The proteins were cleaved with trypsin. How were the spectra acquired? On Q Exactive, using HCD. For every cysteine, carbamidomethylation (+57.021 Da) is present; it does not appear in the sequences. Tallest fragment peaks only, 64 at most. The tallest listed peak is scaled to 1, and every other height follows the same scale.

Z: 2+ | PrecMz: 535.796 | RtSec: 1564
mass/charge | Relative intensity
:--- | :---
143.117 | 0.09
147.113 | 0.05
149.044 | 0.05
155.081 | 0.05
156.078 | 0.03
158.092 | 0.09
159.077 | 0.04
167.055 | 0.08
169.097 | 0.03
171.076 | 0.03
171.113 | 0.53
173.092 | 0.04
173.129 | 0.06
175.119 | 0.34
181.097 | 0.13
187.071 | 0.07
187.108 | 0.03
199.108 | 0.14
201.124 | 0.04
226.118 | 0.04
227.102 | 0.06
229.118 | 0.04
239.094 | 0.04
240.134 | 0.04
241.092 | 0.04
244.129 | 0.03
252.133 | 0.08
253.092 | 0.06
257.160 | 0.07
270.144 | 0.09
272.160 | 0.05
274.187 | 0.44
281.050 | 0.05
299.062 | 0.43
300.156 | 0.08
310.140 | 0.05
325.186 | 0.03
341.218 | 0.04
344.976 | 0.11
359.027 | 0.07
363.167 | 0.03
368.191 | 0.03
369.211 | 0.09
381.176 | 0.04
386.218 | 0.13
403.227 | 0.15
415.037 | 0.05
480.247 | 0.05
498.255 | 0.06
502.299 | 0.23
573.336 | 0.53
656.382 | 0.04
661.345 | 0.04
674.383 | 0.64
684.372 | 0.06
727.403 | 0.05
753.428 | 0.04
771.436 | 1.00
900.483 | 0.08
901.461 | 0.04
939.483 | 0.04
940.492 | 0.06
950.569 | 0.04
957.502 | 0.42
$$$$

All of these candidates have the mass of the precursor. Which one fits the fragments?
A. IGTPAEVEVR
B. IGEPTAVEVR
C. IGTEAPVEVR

B; IGEPTAVEVR.

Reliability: 0.99
Marked peaks: y7 771.436 | y6 674.383 | b2 171.113 | y5 573.336 | y2 274.187 | y9 957.502 | y1 175.119 | y4 502.299 | y3 403.227 | internal PT 199.108 | y7++ 386.218 | internal PT-H2O 181.097 | a2 143.117 | internal PTA 270.144 | internal PTAV 369.211 | y1-NH3 158.092 | b3 300.156 | y8 900.483 | internal PTA-H2O 252.133 | internal GE 187.071 | y2-NH3 257.160 | b5 498.255 | internal EP 227.102 | a3 272.160 | internal TA-H2O 155.081 | b5-H2O 480.247 | y7-H2O 753.428 | internal GE-CO 159.077 | internal VE 229.118 | internal TA 173.092 | internal VE-CO 201.124 | y9-H2O 939.483